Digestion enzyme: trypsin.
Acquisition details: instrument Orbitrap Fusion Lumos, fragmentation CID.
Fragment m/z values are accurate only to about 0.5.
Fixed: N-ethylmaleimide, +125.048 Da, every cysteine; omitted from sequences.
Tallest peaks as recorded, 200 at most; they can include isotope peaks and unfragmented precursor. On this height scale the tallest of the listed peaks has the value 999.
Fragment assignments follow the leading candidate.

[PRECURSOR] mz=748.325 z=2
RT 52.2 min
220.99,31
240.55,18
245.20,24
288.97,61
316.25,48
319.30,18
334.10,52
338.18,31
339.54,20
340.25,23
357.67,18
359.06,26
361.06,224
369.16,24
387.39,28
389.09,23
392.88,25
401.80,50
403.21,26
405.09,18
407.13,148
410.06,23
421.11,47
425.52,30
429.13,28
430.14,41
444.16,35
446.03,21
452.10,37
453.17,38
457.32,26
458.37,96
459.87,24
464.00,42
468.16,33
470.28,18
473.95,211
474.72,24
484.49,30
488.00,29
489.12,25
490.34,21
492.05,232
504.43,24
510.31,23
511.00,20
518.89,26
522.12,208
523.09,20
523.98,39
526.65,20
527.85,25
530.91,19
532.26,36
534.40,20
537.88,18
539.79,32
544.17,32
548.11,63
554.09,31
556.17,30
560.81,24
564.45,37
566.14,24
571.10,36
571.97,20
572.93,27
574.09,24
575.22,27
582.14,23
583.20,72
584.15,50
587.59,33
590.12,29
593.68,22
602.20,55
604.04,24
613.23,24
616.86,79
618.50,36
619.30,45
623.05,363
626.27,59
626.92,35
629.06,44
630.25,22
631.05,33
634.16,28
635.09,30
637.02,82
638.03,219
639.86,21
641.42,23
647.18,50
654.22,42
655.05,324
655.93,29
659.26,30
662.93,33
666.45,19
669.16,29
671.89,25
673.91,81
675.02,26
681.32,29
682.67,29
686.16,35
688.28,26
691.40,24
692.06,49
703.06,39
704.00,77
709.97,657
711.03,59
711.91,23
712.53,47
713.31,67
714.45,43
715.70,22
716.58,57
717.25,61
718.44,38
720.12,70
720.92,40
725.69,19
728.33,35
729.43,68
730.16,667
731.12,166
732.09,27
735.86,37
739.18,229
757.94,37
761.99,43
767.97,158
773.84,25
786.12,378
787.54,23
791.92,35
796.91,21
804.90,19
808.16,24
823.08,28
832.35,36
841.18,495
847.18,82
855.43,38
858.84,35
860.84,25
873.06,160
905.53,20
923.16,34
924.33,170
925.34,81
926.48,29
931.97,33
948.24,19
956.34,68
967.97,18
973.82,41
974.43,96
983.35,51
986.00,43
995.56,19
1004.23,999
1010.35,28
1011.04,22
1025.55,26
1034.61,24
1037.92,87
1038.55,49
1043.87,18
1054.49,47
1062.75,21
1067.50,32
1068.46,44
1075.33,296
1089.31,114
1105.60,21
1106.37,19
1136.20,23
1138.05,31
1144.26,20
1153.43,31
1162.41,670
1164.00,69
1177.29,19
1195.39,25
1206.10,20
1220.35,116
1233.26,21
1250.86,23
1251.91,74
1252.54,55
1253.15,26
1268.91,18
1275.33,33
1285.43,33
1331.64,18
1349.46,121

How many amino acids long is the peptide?
13 amino acid residues.

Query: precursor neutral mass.
It is 1494.635 Da, since (m/z − 1.00728) × 2 gives that value.

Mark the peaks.
407.13 -> y3 +MEK, 522.12 -> y4 +D, 623.05 -> y5 +T, 841.18 -> y7 +M(ox)A, 1004.23 -> y8 +Y, 1075.33 -> y9 +A, 1162.41 -> y10 +S, 220.99 -> b2 +GY, 334.10 -> b3 +I, 492.05 -> b5 +SA, 655.05 -> b6 +Y, 873.06 -> b8 +M(ox)A, 974.43 -> b9 +T, 1089.31 -> b10 +D, 1220.35 -> b11 +M, 1349.46 -> b12 +E, 473.95 -> b5-H2O, 637.02 -> b6-H2O, 739.18 -> precursor-H2O++, 523.09 -> y4 isotope, 655.93 -> b6 isotope

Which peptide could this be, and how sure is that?
GYISAYM(ox)ATDMEK (0.99)

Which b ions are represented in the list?
b2, b3, b5, b6, b8, b9, b10, b11 and b12.

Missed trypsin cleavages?
The peptide contains none.